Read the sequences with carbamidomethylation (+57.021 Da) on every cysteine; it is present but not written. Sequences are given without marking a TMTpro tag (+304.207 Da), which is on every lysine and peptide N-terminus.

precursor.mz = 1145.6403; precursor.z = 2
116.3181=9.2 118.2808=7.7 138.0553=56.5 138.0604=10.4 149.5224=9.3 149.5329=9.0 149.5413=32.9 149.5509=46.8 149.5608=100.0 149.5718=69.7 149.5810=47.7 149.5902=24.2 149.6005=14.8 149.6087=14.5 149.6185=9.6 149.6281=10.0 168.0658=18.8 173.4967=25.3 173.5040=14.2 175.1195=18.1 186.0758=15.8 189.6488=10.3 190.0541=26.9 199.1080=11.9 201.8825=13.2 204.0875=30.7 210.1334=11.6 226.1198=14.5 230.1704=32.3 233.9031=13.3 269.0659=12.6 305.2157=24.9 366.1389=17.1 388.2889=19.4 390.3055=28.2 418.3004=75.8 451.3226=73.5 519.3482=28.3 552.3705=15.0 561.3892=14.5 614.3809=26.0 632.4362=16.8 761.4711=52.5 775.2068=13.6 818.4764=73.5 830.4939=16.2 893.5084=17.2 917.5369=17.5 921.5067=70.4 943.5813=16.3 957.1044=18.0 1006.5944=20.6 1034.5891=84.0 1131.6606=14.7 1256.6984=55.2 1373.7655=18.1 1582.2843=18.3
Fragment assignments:
ion	m/z
y1	451.3226
y2	614.3809
y4	818.4764
y5	917.5369
y8	1256.6984
b1	418.3004
b2	519.3482
b3	632.4362
b4	761.4711
b5	921.5067
b6	1034.5891
b7	1131.6606
b9	1373.7655
a1	390.3055
a5	893.5084
a6	1006.5944
intact tag	305.2157
Putative peptide: ITLECLPQNVGFYK
P(correct): 99%
Modifications: only the fixed ones
Precursor mass error: -1.2 ppm
Matched intensity: 44%
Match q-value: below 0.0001
Protein's organism: Mus musculus
Measured neutral mass: 2289.266 Da
Order taken from the database: Q8-N9, G11-F12

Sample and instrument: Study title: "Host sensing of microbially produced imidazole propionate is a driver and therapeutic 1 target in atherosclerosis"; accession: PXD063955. The biological material was derived from Mus musculus. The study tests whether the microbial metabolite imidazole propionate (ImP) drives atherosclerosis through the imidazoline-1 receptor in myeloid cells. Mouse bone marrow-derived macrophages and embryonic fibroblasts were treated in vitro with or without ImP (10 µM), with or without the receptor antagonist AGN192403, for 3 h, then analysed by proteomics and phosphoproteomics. Peptides were produced with trypsin as the protease. Peptides were fragmented with HCD and the spectra were recorded on Orbitrap Fusion.